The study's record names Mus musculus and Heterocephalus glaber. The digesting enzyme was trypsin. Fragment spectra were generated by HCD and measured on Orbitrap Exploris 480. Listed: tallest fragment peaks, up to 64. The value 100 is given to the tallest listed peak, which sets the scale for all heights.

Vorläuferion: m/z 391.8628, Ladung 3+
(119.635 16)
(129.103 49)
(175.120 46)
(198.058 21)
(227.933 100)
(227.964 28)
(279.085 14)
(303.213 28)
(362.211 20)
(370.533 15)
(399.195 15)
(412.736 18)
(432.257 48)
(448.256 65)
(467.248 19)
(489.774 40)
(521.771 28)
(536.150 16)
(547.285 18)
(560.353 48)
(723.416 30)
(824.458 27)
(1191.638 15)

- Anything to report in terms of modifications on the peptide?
  Yes, this peptide has oxidation on M2.

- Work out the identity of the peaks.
  175.12 -> y1 +R, 303.21 -> y2 +K, 432.26 -> y3 +E, 560.35 -> y4 +K, 723.42 -> y5 +Y, 362.21 -> y5²⁺, 824.46 -> y6 +T, 412.74 -> y6²⁺, 448.26 -> y7²⁺ +A, 521.77 -> y8²⁺ +M(ox), 279.09 -> b2 +MM(ox), 489.77 -> y8-CH4SO²⁺, 370.53 -> precursor-CH4SO³⁺

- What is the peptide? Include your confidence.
  MM(ox)ATYKEKR, 85% or M(ox)MATYKEKR, 10%

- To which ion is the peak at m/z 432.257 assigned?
  Ion: y3. m/z: 432.257. Corresponds to the last 3 residues (EKR), charge 1+.

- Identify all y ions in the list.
  y1, y2, y3, y4, y5, y6, y7 and y8.

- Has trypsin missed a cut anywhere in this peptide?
  The chain stayed uncut after K6 and K8, which makes 2.

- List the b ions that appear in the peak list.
  b2.